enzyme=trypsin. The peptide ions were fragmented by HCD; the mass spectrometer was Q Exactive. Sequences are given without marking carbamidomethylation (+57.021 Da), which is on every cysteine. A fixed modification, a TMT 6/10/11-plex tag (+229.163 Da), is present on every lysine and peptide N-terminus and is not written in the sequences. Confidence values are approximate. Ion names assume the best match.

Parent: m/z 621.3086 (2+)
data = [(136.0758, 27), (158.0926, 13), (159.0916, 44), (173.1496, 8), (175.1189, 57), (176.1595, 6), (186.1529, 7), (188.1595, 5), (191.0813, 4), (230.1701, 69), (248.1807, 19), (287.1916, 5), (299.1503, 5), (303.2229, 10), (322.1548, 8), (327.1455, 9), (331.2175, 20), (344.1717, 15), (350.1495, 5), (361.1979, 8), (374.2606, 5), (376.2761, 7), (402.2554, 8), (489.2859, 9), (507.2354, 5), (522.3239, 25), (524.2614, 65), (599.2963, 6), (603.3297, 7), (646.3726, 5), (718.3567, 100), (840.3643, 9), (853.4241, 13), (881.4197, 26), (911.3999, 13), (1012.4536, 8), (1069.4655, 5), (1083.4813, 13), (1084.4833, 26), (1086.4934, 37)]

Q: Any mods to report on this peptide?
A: No modification to report.

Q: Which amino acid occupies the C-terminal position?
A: R (arginine).

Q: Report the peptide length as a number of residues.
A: 9 residues.

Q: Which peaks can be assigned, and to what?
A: 175.1189 -> y1 +R, 361.1979 -> y2 +W, 524.2614 -> y3 +Y, 840.3643 -> y7, 911.3999 -> y8 +A, 331.2175 -> b1 +T, 402.2554 -> b2 +A, 489.2859 -> b3 +S, 603.3297 -> b5 +GG, 718.3567 -> b6 +D, 881.4197 -> b7 +Y, 158.0926 -> y1-NH3, 344.1717 -> y2-NH3, 507.2354 -> y3-NH3, 303.2229 -> a1, 374.2606 -> a2, 853.4241 -> a7, 322.1548 -> YW-CO internal, 350.1495 -> YW internal, 136.0758 -> immonium Y, 159.0916 -> immonium W, 230.1701 -> cleaved tag

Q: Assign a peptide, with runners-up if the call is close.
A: TASGGDYWR
How sure: very strong
Other contenders: -

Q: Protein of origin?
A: Adipocyte enhancer-binding protein 1 (AEBP1, Q8IUX7), residues 936 to 944.

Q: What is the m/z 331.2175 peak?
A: m/z 331.2175 is due to b1, that is, the first residue (T), charge 1+.